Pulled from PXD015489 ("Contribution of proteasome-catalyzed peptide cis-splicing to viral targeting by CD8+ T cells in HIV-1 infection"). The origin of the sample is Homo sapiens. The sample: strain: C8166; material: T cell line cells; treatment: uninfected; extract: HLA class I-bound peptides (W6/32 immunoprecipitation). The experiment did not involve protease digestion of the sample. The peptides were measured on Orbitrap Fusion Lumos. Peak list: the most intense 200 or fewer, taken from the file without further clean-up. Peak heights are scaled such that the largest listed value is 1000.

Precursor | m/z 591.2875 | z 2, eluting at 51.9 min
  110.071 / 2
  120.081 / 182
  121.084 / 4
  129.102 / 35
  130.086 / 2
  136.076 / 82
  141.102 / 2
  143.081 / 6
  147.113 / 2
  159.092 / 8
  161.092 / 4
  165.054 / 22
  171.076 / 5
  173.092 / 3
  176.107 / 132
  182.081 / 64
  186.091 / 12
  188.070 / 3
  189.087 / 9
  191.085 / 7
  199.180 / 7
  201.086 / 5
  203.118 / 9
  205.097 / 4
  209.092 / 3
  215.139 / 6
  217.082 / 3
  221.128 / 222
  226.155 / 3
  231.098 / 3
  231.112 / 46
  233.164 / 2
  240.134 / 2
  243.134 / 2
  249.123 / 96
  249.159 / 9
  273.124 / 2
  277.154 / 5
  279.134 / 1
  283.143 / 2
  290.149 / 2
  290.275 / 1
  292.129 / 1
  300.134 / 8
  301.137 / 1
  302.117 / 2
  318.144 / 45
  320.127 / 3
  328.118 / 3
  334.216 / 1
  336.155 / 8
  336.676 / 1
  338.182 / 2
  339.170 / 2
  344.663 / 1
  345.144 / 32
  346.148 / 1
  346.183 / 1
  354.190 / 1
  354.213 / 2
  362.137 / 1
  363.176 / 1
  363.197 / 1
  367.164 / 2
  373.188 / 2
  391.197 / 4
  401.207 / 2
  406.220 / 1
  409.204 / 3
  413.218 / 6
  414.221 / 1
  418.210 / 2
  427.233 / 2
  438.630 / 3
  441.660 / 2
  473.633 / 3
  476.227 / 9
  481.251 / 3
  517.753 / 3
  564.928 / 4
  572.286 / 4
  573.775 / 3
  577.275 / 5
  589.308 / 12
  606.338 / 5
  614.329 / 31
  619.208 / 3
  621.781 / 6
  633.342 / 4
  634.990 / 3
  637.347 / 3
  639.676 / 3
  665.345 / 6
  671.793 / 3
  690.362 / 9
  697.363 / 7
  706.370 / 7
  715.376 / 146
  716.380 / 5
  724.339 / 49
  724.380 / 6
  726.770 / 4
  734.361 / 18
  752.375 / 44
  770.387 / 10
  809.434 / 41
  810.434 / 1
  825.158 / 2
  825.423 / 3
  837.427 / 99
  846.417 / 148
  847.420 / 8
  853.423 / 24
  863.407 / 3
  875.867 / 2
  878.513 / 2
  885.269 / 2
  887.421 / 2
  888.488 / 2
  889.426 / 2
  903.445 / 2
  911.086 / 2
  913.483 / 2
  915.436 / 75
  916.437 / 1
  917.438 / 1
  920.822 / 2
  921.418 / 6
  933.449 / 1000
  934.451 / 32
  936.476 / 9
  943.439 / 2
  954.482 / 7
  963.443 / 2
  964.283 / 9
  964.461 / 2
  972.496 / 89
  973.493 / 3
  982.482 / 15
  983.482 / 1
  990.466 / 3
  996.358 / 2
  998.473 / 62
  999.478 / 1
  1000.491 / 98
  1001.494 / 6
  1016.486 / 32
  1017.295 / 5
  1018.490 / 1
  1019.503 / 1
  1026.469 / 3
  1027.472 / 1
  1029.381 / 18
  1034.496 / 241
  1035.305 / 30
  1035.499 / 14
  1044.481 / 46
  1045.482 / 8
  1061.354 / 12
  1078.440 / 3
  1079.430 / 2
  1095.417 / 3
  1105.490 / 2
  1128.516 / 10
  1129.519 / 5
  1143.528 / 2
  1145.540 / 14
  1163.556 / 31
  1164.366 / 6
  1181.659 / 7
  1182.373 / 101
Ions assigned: 120.081 imm. F, 121.084 imm. F iso1, 136.076 imm. Y, 161.092 internal TS-28, 171.076 internal TS-18, 182.081 y1, 189.087 internal TS, 221.128 a2, 231.112 b2-18, 249.123 b2, 249.159 internal LY-28, 277.154 internal LY, 302.117 internal TSM-18, 318.144 b3-18, 320.127 internal TSM, 336.155 b3, 345.144 y2, 346.148 y2 iso1, 476.227 internal SMTR, 517.753 y8(2+), 614.329 y4, 697.363 y5-18, 715.376 y5, 716.380 y5 iso1, 724.339 b6, 809.434 a7, 810.434 a7 iso1, 837.427 b7, 846.417 y6, 847.420 y6 iso1, 915.436 y7-18, 916.437 y7-18 iso1, 933.449 y7, 934.451 y7 iso1, 972.496 a8, 973.493 a8 iso1, 982.482 b8-18, 983.482 b8-18 iso1, 1000.491 b8, 1001.494 b8 iso1, 1016.486 y8-18, 1034.496 y8, 1035.499 y8 iso1
Best match: FTSMTRLYY (near certain)
Modifications: none
Calculated monoisotopic mass: 1180.5587 Da
Error: +1.5 ppm
Intensity explained: 75%
Protein's organism: Homo sapiens
Precursor neutral mass: 1180.560 Da